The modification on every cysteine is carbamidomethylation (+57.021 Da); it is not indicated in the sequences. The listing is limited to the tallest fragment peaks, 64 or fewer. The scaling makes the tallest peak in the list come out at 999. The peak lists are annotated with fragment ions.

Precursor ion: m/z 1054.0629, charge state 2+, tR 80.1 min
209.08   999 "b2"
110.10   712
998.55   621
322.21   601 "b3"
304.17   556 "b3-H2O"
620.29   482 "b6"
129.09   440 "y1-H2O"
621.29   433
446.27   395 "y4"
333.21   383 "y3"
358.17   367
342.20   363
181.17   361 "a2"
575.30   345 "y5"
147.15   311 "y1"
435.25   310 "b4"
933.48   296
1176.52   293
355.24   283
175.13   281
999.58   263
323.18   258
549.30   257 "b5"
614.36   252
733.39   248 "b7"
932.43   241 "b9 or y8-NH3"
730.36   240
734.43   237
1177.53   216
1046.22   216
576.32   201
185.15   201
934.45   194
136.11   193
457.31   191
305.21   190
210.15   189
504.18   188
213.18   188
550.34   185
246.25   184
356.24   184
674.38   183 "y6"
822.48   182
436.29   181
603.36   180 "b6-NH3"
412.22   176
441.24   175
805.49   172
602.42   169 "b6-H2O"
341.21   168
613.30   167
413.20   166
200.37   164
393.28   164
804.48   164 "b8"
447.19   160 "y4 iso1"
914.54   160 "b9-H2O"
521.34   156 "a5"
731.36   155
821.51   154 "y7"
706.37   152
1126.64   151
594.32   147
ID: HALLNAIAQPEQFVEIGEK
Certainty: 99%
Modifications: none
Molecular formula: C95H151N25O29
Calculated mass: 2106.1110 Da
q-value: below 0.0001
Order not fixed by the main ion series: H1-A2, Q9-Q12, G17-E18

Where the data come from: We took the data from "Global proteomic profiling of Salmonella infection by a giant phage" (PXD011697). Derived from Salmonella phage SPN3US. Sample conditions: material: cells; medium: M9CA medium with glucose. Cleaved with trypsin. Acquisition instrument: Orbitrap Fusion Lumos. Expect fragment mass errors of up to 0.5 m/z.